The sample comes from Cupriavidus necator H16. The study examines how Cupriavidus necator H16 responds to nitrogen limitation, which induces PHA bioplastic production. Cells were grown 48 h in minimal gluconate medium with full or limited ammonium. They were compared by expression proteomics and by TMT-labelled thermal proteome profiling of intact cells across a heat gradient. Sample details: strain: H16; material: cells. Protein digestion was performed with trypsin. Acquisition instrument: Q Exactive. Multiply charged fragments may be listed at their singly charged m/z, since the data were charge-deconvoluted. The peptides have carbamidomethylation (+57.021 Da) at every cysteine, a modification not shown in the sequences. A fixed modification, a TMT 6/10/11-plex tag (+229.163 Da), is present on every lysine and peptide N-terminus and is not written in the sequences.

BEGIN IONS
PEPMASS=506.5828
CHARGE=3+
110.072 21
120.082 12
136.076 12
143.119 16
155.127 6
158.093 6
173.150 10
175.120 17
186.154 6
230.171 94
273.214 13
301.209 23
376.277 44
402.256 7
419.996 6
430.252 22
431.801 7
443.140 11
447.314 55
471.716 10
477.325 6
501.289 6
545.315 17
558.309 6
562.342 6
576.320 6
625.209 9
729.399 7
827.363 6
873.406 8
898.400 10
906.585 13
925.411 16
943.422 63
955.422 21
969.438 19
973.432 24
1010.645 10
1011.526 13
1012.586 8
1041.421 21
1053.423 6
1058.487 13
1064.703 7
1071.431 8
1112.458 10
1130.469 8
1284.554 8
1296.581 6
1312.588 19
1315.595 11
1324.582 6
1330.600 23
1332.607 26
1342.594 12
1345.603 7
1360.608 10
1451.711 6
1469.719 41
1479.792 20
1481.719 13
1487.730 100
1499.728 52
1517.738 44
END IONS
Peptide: AEAGSAMADAK and a calcium ion in place of two protons (+37.947 Da), position not fixed by the fragments - 0.90
Organism: Cupriavidus necator
Annotated peaks: 230.171 [cleaved tag] | 273.214 [a1] | 301.209 [b1] | 376.277 [y1] | 402.256 [a2] | 430.252 [b2] | 447.314 [y2] | 471.716 [y7-18^2+] | 501.289 [b3] | 558.309 [b4] | 873.406 [y6] | 1053.423 [b9-18] | 1071.431 [b9] | 1517.738 [p]